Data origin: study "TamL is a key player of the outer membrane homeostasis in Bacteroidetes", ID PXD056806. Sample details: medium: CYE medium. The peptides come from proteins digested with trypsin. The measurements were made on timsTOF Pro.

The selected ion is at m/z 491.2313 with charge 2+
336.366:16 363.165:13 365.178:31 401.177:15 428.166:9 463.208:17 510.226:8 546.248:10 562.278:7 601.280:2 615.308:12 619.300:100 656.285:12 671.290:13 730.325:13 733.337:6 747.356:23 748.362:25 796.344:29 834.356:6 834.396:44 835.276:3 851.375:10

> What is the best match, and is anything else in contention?
  FSQGVQC[Carbamidomethyl]R (very high)

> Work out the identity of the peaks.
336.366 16 n/a
363.165 13 b3
365.178 31 n/a
401.177 15 n/a
428.166 9 n/a
463.208 17 y3
510.226 8 n/a
546.248 10 n/a
562.278 7 y4
601.280 2 n/a
615.308 12 n/a
619.300 100 y5
656.285 12 n/a
671.290 13 n/a
730.325 13 y6-NH3
733.337 6 n/a
747.356 23 y6
748.362 25 n/a
796.344 29 n/a
834.356 6 n/a
834.396 44 y7
835.276 3 n/a
851.375 10 n/a

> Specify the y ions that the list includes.
y3, y4, y5, y6 and y7.

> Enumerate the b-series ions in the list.
b3.

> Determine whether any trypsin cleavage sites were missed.
No missed sites.